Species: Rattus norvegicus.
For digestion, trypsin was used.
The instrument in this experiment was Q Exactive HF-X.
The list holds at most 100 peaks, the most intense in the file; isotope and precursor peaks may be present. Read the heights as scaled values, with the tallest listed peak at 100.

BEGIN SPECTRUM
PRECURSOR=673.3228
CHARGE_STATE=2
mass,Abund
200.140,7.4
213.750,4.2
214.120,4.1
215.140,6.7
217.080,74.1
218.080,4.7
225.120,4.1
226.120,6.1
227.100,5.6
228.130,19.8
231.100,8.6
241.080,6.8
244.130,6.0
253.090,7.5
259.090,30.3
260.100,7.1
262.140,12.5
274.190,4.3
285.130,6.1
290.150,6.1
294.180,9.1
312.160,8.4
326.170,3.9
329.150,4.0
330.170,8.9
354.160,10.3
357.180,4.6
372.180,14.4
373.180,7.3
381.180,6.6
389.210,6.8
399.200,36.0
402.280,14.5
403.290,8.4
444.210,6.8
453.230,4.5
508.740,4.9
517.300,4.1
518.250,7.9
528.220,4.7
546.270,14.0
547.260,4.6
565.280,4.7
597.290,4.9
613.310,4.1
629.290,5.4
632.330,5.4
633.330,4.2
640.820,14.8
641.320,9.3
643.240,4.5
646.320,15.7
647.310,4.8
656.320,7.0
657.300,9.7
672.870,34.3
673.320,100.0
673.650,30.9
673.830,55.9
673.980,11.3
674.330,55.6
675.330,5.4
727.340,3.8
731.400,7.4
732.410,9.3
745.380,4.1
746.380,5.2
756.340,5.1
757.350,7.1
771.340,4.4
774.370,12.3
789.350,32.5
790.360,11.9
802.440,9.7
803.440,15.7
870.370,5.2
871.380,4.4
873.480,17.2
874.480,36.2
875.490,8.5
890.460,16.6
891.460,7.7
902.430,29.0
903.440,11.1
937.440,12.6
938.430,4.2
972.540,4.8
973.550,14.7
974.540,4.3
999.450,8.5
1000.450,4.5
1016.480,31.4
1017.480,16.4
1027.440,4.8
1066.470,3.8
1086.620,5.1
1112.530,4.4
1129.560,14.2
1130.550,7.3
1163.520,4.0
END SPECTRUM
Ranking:
  SELNLDQFHDK	near certain
Modifications: none
Chemical formula: C58H88N16O21
Theoretical neutral mass: 1344.6310 Da
Mass error: +0.0 ppm
Bonds covered: 7 of 10
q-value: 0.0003
Observed mass: 1344.631 Da
Stretches of unproven order: S1-E2, D6-Q7, D10-K11
Peaks accounted for: b2 = 217.080, y2-H2O = 244.130, y2 = 262.140, b3-H2O = 312.160, y5-NH3²⁺ = 329.150, b3 = 330.170, y3-H2O = 381.180, y3 = 399.200, b4 = 444.210, y8²⁺ = 508.740, DQFH internal = 528.220, y4 = 546.270, y9²⁺ = 565.280, y5-H2O = 656.320, y5-NH3 = 657.300, precursor²⁺ = 673.320, y6-H2O = 771.340, y6 = 789.350, y6 13C = 790.360, y7 = 902.430, y7 13C = 903.440, y8-NH3 = 999.450, y8-NH3 13C = 1000.450, y8 = 1016.480, y8 13C = 1017.480, y9-NH3 = 1112.530, y9 = 1129.560